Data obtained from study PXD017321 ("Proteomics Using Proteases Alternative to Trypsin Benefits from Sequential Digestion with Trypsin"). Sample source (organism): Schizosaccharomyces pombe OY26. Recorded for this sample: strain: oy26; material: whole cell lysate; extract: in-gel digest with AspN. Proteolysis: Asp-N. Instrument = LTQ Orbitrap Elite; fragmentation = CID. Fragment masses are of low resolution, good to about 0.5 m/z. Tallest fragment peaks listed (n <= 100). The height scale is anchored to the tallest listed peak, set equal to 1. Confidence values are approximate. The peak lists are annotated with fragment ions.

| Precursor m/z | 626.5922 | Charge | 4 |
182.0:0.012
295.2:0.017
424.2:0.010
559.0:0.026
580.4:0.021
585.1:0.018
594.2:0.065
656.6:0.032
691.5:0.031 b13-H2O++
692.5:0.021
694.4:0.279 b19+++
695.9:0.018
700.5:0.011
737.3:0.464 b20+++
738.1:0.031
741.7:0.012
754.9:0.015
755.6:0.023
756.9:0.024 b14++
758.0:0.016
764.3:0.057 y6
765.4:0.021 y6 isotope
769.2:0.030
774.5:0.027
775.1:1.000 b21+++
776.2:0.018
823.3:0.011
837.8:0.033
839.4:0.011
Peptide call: DRAVIASLC(+57.02)ERAGLVQRALELY - highly likely, 90%
Modifications: carbamidomethylation on C9
Molecular formula: C108H183N33O33S
Monoisotopic mass: 2502.3377 Da
Error: +0.8 ppm
Source protein: Probable clathrin heavy chain (chc1, Q10161)
Order not fixed by the main ion series: D1-L14, V15-Q16, R17-L19